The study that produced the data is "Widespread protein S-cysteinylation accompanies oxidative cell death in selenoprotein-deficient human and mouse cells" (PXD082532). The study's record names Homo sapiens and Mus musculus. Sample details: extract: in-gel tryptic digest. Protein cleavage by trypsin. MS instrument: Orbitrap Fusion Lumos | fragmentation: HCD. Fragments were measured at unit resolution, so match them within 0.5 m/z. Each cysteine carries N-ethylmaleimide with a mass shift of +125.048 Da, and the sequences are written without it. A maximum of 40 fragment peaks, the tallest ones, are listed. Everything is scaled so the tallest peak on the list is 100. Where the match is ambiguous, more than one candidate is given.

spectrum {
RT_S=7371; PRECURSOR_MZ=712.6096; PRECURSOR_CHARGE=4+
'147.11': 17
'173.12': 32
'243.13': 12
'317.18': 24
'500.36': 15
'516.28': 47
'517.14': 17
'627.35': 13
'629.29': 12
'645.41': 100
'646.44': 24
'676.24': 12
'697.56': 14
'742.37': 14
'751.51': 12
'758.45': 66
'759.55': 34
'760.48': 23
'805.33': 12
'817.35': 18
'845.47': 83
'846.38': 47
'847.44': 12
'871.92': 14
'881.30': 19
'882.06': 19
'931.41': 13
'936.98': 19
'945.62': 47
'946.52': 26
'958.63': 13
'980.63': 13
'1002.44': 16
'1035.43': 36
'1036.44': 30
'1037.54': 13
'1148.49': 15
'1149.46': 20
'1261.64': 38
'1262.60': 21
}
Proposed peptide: [Acetyl]-KQDFDEDDILKELEELSLEAQGIK
Est. probability: 70%
Measured neutral mass: 2846.409 Da
Peak assignments: 147.11 = y(1); 317.18 = y(3); 516.28 = y(5); 645.41 = y(6); 758.45 = y(7); 845.47 = y(8); 958.63 = y(9); 676.24 = b(5); 805.33 = b(6); 1035.43 = b(8); 1148.49 = b(9); 1261.64 = b(10); 881.30 = b(14)(2+); 945.62 = b(15)(2+); 1002.44 = b(16)(2+); 697.56 = b(17)(3+); 243.13 = y(2)-NH3; 627.35 = y(6)-H2O; 871.92 = b(14)-H2O(2+); 517.14 = y(5) iso1; 646.44 = y(6) iso1; 759.55 = y(7) iso1; 846.38 = y(8) iso1; 1036.44 = b(8) iso1; 1262.60 = b(10) iso1